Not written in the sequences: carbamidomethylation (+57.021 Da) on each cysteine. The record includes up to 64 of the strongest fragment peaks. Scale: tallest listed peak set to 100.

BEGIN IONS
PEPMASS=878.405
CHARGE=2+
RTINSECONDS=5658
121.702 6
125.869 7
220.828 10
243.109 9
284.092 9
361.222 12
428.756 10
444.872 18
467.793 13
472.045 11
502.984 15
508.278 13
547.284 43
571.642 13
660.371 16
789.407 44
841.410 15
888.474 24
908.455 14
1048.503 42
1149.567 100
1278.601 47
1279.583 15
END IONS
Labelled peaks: {"361.222": "y3 +SVR", "547.284": "y5 +GE", "660.371": "y6 +I", "789.407": "y7 +E", "888.474": "y8 +V", "1048.503": "y9 +C", "1149.567": "y10 +T", "1278.601": "y11 +E", "243.109": "int(NQ)"}
Candidate: FSNQETCVEIGESVR picked at isotope +1
Posterior probability: 90%
Other possibilities: n/a
Elemental formula: C72H115N21O28S; Calculated monoisotopic mass: 1753.7941 Da; Share of listed intensity explained: 66%; Species: Homo sapiens; Residues whose order the peaks leave open: F1-Q4, G11-E12, S13-R15

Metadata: The sample material stems from Homo sapiens. Label-free proteomics compared omental adipose tissue from individuals with gestational diabetes mellitus and individuals with normal glucose tolerance to find proteins linked to insulin resistance. Six patients per group were analysed, and follow-up knockdown work used 3T3-L1 adipocytes. Experimental condition: material: omental adipose tissue; method: label-free, Q Exactive. Protein digestion was performed with trypsin. MS/MS fragmentation: HCD.